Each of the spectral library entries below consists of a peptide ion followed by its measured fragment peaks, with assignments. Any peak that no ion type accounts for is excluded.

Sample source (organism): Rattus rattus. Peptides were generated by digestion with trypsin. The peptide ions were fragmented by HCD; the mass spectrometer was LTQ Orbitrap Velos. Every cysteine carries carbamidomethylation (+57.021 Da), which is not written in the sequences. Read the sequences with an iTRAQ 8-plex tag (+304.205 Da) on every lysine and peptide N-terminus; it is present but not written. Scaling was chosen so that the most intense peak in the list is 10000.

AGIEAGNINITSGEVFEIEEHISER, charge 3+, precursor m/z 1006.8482
    917.4976   10000 <b7>
    675.3957   7710 <b4>
    433.2691   5454 <b2>
    546.3530   5254 <b3>
    376.2478   4492 <b1>
    641.3365   2991 <y5>
    803.4527   2852 <b6>
    746.4332   2849 <b5>
    518.3582   2507 <a3>
    175.1195   2397 <y1>
    110.0714   2324 <imm(H)>
    391.1948   2267 <y3>
    228.1347   2079 <int NI>
    200.1395   1946 <int NI-28>
    1144.6224   1899 <b9>
    770.3815   1814 <y6>
    899.4153   1508 <y7>
    1012.5053   1385 <y8>
    277.1188   1355 <int FE>
    504.2794   1270 <y4>
    243.1090   1177 <int AGN>
    1030.5858   1165 <b8>
    274.1040   1127 <int SGE>
    1288.6191   1062 <y10>
    889.5054   997 <a7>
    267.1092   932 <int EH>
    172.0719   876 <int GN>
    187.0713   848 <int GE>
    1141.5494   839 <y9>
    215.1391   812 <int IT>
    396.1528   803 <int EEH>
    102.0553   741 <imm(E)>
How sure: 99%

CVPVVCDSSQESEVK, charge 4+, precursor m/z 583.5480
    451.3150   10000 <y1>
    564.3077   7901 <b2>
    465.2396   7746 <b1>
    760.4320   3609 <b4>
    550.3840   3261 <y2>
    102.0550   2583 <imm(E)>
    859.4972   1836 <b5>
    395.2646   1829 <int VPVV>
    884.4370   1708 <y13(2+)>
    305.2090   1675 <cleaved tag>
    536.3135   1603 <a2>
    766.4594   1401 <y4>
    133.0428   1200 <imm(C(cam))>
    679.4268   1107 <y3>
How sure: 99%

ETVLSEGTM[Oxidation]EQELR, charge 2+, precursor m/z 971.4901
    434.2524   10000 <b1>
    535.2997   4928 <b2>
    939.4901   4687 <p-64(2+)>
    634.3685   4197 <b3>
    288.2033   3690 <y2>
    915.4525   3421 <y8-64>
    1131.5283   3289 <y10-64>
    517.2894   3061 <b2-18>
    175.1191   3051 <y1>
    1244.6111   2949 <y11-64>
    747.4532   2530 <b4>
    545.3040   2113 <y4>
    616.3583   1962 <b3-18>
    606.3739   1831 <a3>
    1444.7292   1569 <y13-64>
    406.2573   1184 <a1>
    1044.4954   1128 <y9-64>
    1343.6821   1095 <y12-64>
    507.3039   949 <a2>
    674.3469   920 <y5>
    834.4850   827 <b5>
How sure: 99%

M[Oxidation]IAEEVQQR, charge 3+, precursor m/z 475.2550
    452.2459   10000 <b1>
    175.1195   5034 <y1>
    788.3899   2084 <y6>
    305.2106   1992 <cleaved tag>
    530.3045   1848 <y4>
    565.3299   1606 <b2>
    659.3483   1545 <y5>
    431.2374   1375 <y3>
    158.0928   1292 <y1-17>
    286.1518   1108 <y2-17>
    102.0552   1014 <imm(E)>
    259.0928   872 <int EE>
    859.4272   801 <y7>
    201.0875   771 <int AE>
    303.1782   753 <y2>
    537.3363   713 <a2>
    414.2096   630 <y3-17>
    770.3822   516 <y6-18>
    228.1349   507 <int VQ>
    241.0829   493 <int EE-18>
How sure: 99%